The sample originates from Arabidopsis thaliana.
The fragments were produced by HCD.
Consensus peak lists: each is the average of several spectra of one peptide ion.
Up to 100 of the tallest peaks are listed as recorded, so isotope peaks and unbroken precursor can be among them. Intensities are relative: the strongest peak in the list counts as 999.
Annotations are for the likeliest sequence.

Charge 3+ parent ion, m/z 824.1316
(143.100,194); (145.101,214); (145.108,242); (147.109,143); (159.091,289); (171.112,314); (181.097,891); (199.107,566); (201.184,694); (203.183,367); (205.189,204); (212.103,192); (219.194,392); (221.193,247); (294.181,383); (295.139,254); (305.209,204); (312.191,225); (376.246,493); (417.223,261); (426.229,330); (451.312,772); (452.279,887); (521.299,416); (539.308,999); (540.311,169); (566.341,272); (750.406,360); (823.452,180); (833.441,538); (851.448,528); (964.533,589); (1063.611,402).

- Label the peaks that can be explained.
  y1 = 451.312; y2 = 566.341; b1 = 452.279; b2 = 539.308; b4 = 750.406; b5 = 851.448; b6 = 964.533; b7 = 1063.611; b2-H2O = 521.299; b5-H2O = 833.441; a5 = 823.452; internal PT-CO = 171.112; internal PT-H2O = 181.097; internal PT = 199.107; internal PN = 212.103; internal PTI-H2O = 294.181; internal PTI = 312.191; internal PNTL = 426.229; immonium W = 159.091; cleaved tag = 305.209; b2 13C = 540.311

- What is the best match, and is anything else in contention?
  [iTRAQ8plex]-FSPNTLVPTIVSASWDK[iTRAQ8plex] (almost certain, 99%)